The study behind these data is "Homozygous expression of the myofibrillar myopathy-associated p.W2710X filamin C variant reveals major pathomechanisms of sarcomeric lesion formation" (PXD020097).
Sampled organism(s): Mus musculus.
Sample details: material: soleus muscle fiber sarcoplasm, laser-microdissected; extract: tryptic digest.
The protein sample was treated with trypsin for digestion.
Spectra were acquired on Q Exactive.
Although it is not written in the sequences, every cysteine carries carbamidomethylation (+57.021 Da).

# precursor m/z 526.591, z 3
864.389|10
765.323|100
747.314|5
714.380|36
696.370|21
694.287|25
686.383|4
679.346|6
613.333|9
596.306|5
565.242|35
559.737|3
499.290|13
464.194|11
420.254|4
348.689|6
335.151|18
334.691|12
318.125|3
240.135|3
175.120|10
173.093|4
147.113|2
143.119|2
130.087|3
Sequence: KAGLENTVAETECR (99%)
Theoretical neutral mass: 1576.7515 Da | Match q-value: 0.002 | Termini: one end was not made by the enzyme
Matched peaks: 175.120 y1, 240.135 b3-NH3, 318.125 y2-NH3, 335.151 y2, 348.689 b7-H2O²⁺, 464.194 y3, 499.290 b5, 565.242 y4, 596.306 b6-NH3, 613.333 b6, 686.383 a7, 694.287 y5, 696.370 b7-H2O, 714.380 b7, 747.314 y6-H2O, 765.323 y6, 864.389 y7